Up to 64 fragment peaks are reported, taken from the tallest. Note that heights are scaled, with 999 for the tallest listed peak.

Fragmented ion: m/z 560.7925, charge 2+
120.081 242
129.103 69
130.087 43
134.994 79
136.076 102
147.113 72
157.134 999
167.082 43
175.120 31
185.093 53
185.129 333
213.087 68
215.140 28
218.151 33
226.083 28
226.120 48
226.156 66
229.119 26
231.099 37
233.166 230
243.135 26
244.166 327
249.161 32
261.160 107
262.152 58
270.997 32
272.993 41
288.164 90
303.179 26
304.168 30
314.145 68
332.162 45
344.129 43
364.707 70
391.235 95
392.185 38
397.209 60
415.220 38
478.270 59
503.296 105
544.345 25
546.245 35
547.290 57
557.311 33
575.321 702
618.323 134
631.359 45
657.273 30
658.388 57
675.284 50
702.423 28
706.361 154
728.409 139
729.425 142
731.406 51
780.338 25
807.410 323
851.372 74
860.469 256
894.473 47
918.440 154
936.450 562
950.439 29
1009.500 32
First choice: AIETMPSFPK (99%)
Modified residues: none
Calculated monoisotopic mass: 1119.5634 Da
Precursor mass error: +6.3 ppm
Cleavages seen: 8 of 9
Measured neutral mass: 1119.570 Da
Order not shown by the fragments: A1-I2
Fragment ions:
| m/z | ion |
|---|---|
| 120.081 | imm. F |
| 129.103 | y1-H2O+ |
| 130.087 | y1-NH3+ |
| 147.113 | y1+ |
| 157.134 | a2+ |
| 167.082 | internal-PS-H2O |
| 185.093 | internal-PS |
| 185.129 | b2+ |
| 213.087 | internal-ET-H2O |
| 215.140 | internal-IE-CO |
| 226.156 | y2-H2O+ |
| 231.099 | internal-ET |
| 243.135 | internal-IE |
| 244.166 | y2+ |
| 288.164 | y5++ |
| 332.162 | internal-PSF |
| 391.235 | y3+ |
| 397.209 | b4-H2O+ |
| 415.220 | b4+ |
| 478.270 | y4+ |
| 557.311 | y5-H2O+ |
| 575.321 | y5+ |
| 706.361 | y6+ |
| 807.410 | y7+ |
| 918.440 | y8-H2O+ |
| 936.450 | y8+ |

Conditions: The sample was taken from Homo sapiens. Tandem mass spectra were obtained by HCD.